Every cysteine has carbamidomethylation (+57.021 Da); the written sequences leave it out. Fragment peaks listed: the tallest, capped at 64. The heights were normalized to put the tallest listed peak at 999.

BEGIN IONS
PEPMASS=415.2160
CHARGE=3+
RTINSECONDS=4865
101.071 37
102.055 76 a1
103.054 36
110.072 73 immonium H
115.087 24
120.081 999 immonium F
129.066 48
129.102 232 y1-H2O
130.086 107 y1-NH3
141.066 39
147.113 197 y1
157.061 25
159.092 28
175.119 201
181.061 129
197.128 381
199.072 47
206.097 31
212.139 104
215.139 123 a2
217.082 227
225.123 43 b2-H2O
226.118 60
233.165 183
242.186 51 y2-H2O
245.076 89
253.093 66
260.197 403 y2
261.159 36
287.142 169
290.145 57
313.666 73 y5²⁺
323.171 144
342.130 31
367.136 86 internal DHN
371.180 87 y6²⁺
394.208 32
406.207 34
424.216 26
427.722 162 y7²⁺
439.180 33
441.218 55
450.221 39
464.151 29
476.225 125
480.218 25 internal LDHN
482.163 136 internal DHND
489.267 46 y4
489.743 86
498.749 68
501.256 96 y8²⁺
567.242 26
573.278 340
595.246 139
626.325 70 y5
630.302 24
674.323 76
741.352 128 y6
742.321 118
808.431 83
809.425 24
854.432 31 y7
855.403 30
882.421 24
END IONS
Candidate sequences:
1. ELFLDHNDLK (99%)
PTMs: none | Share of listed intensity explained: 47% | Backbone bonds with an ion: 7 of 9 | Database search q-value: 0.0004 | Residues the ladder does not order: E1-L2, N7-D8

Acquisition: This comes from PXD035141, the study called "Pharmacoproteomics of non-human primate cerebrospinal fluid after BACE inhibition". The biological material was derived from Macaca mulatta. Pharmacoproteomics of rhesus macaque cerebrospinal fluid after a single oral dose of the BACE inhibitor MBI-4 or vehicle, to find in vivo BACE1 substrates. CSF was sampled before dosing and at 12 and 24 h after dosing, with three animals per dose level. Recorded for this sample: material: cerebrospinal fluid. The digestion used trypsin. Note that the data were acquired on Q Exactive with HCD fragmentation.